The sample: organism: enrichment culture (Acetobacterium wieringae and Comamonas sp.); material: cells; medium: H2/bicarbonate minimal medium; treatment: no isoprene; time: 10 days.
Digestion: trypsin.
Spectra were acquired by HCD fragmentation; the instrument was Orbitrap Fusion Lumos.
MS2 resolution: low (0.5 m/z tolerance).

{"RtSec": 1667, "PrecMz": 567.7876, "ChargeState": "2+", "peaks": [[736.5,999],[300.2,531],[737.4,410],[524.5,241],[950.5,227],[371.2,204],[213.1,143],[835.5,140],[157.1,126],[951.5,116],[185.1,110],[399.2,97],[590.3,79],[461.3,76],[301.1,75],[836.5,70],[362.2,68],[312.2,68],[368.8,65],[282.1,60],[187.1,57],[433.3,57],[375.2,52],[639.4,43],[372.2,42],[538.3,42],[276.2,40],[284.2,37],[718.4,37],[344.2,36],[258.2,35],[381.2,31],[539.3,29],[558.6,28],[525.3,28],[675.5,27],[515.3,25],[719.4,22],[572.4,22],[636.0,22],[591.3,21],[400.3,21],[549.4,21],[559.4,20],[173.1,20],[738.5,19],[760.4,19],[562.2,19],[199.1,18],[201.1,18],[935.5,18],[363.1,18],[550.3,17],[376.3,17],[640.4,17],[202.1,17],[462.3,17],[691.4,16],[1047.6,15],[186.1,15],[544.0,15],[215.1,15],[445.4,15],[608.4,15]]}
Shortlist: {"SPDVPTYVEK": "99%"}
PTMs: none
Elemental formula: C51H79N11O18
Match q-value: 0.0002
Peak assignments:
ion	m/z
y2 +EK	276.2
y3 +V	375.2
y4 +Y	538.3
y5 +T	639.4
y6 +P	736.5
y6++	368.8
y7 +V	835.5
y8 +D	950.5
y9++ +P	524.5
b2 +SP	185.1
b3 +D	300.2
b4 +V	399.2
b7 +PTY	760.4
y2-H2O	258.2
y6-H2O	718.4
b3-H2O	282.1
b4-H2O	381.2
a2	157.1
a4	371.2
y3 13C	376.3
b4 13C	400.3
y5 13C	640.4
y6 13C	737.4
y7 13C	836.5
y8 13C	951.5